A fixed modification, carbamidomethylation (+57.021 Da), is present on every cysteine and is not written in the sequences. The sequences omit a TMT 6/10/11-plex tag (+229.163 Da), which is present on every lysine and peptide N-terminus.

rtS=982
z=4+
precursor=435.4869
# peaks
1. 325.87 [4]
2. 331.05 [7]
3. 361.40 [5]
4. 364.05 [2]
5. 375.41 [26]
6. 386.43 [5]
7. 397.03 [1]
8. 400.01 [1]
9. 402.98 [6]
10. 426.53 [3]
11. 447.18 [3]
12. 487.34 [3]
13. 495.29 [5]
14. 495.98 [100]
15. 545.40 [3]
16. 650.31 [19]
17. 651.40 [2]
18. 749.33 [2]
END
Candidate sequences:
- EQYVPPRS[Phospho]PK	strong, 90%
Modified residues: phosphorylation on S8
Elemental formula: C70[13C]8H126N17[15N]2O23P
Precursor error: -2.1 ppm
Intensity explained: 79%
From protein: La-related protein 4 (LARP4, Q71RC2)
Residues: 715-724
Order taken from the database: E1-Q2, P5-K10
Fragment annotation: y(6)++ at 495.98 | b(4)++ at 375.41 | b(3)+ at 650.31 | b(2)+ at 487.34 | y(7)++ at 545.40 | b(3)+ 13C at 651.40 | b(4)+ at 749.33

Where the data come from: The material is from Homo sapiens. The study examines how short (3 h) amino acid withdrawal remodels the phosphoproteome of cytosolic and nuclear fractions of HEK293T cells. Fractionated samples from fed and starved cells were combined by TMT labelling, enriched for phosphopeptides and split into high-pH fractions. Experimental condition: strain: HEK293T; material: cells; extract: phosphopeptide enrichment (Fe-NTA); fraction: 5. Cleavage enzyme: trypsin. Peptides were fragmented with CID and the spectra were recorded on Orbitrap Fusion Lumos. Fragment masses are of low resolution, good to about 0.5 m/z.